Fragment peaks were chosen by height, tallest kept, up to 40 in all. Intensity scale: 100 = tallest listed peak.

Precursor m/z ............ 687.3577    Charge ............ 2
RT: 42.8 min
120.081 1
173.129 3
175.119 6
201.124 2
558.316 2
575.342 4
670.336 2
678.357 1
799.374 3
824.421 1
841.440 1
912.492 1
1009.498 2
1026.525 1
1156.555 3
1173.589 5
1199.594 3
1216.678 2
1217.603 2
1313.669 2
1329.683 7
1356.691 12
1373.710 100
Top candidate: TVFNAHEPFRR (99%)
Modifications: none
Theoretical neutral mass: 1372.7000 Da
Intensity explained: 85%
Protein's organism: Homo sapiens
Measured neutral mass: 1372.701 Da
Residues whose order the peaks leave open: T1-V2, N4-A5, P8-R10
Fragment ions: 1373.710 parent; 175.119 y1; 1173.589 y9; 575.342 y4; 173.129 a2; 1156.555 y9-NH3; 799.374 b7; 1199.594 b10; 1009.498 y8-NH3; 670.336 b6; 558.316 y4-NH3; 201.124 b2; 824.421 y6-NH3; 1026.525 y8; 841.440 y6; 120.081 F immonium; 678.357 parent-H2O 2+

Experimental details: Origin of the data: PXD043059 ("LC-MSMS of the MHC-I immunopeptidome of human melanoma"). Source species: Homo sapiens. Sample conditions: extract: MHC class I immunoprecipitated peptides. The experiment did not involve protease digestion of the sample. The measurements were made on orbitrap.